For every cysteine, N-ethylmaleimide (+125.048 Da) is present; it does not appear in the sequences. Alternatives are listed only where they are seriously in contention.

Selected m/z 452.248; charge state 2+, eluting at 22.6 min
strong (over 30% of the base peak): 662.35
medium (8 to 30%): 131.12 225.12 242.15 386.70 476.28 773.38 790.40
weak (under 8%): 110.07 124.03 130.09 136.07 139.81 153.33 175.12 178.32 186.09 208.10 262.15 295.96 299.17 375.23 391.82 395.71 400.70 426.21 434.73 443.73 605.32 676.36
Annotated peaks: 175.12 = y1, 186.09 = QG internal, 225.12 = b2-NH3, 242.15 = b2, 262.15 = y2, 299.17 = b3, 375.23 = y3, 386.70 = y7-H2O(2+), 395.71 = y7(2+), 443.73 = precursor-NH3(2+), 476.28 = y4, 605.32 = y5, 662.35 = y6, 773.38 = y7-NH3, 790.40 = y7
Assignment: LQGETLSR
How sure: 99%
PTMs: none
Chemical formula: C37H66N12O14
Calculated monoisotopic mass: 902.4821 Da
Cleavages seen: 7 of 7
Precursor neutral mass: 902.481 Da
Order taken from the database: none

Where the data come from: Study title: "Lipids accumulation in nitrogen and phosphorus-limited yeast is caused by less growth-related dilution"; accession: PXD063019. Species listed for the study: Yarrowia lipolytica and Rhodotorula toruloides. Sample conditions: strain: IFO0880; material: cells; method: label-free data-dependent acquisition, Orbitrap Fusion Lumos. Digested with trypsin. These are HCD spectra.